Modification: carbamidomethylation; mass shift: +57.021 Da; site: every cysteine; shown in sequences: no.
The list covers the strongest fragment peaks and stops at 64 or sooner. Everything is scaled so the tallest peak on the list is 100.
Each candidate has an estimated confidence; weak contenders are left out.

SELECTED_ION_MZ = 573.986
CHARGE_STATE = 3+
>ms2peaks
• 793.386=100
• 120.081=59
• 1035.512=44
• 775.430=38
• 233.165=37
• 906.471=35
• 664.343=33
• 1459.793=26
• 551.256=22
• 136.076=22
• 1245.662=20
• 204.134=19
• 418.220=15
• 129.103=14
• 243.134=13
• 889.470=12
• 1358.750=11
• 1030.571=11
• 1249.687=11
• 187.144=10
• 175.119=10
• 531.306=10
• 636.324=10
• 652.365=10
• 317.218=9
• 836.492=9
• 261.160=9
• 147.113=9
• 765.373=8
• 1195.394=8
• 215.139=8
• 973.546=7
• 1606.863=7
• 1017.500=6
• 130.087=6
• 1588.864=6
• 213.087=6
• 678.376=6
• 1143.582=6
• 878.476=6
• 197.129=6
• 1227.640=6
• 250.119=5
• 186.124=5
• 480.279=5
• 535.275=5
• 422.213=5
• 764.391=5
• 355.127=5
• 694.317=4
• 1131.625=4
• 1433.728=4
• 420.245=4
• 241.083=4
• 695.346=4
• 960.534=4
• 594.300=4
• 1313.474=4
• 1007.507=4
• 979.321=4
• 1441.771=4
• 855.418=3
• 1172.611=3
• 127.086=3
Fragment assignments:
- 120.081: immonium F
- 129.103: y1-H2O
- 130.087: y1-NH3
- 136.076: immonium Y
- 147.113: y1
- 186.124: y2-H2O
- 204.134: y2
- 233.165: a2
- 261.160: b2
- 317.218: y3
- 480.279: y4
- 652.365: y6
- 836.492: y8
- 973.546: y9
- 1030.571: y10
- 1131.625: y11
- 1227.640: y12-H2O
- 1245.662: y12
- 1358.750: y13
- 1441.771: y14-H2O
- 1459.793: y14
- 1588.864: y15-H2O
- 1606.863: y15
What it could be: {"LFTLNTGHAITAYLGK": "very high"}
Bond coverage: 13 of 15
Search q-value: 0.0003
Precursor neutral mass: 1718.936 Da

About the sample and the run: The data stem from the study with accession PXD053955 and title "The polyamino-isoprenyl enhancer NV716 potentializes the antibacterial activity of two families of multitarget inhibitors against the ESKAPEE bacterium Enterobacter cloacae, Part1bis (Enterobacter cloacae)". The specimen is from Enterobacter cloacae. The sample: strain: ATCC 23355; material: cell lysate; extract: streptavidin enrichment of click-labelled proteins. Peptides were produced with trypsin as the protease. Acquisition was done on Q Exactive Plus. Fragments with a clear isotope pattern were recalculated as singly charged ions.